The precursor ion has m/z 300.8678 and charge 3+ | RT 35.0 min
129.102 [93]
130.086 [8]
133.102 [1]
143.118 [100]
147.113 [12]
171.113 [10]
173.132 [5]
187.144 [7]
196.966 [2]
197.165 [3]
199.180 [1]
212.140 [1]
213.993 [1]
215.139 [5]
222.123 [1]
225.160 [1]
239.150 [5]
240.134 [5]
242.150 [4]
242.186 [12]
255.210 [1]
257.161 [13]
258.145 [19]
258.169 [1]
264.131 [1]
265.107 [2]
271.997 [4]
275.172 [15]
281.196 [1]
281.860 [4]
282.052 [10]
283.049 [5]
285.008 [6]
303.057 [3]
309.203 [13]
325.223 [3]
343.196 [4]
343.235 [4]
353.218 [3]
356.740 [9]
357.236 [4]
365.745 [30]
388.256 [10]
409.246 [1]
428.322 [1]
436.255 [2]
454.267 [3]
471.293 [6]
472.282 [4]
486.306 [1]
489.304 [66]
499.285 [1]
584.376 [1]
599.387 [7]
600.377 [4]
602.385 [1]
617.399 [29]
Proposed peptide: GLLKTLQK - secure
Modified residues: none
Molecular formula: C41H77N11O11
Calculated mass: 899.5804 Da
Error: +1.3 ppm
From protein: Chloride intracellular channel protein 4 (CLIC4, Q9Y696)
Location: 143-150
Measured neutral mass: 899.582 Da
Order not fixed by the main ion series: none
Fragment matches: 129.102 [y1-H2O]; 130.086 [y1-NH3]; 143.118 [a2]; 147.113 [y1]; 171.113 [b2]; 187.144 [int TL-CO]; 215.139 [int TL]; 242.150 [int LQ]; 242.186 [int LK]; 257.161 [y2-H2O]; 258.145 [y2-NH3]; 275.172 [y2]; 281.860 [y7+++]; 309.203 [y5++]; 325.223 [int LKT-H2O]; 343.196 [int TLQ]; 343.235 [int LKT]; 356.740 [y6-H2O++]; 357.236 [y6-NH3++]; 365.745 [y6++]; 388.256 [y3]; 471.293 [y4-H2O]; 472.282 [y4-NH3]; 489.304 [y4]; 599.387 [y5-H2O]; 600.377 [y5-NH3]; 617.399 [y5]

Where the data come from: The sample material stems from Homo sapiens. The sample was digested using trypsin. Fragmented using HCD.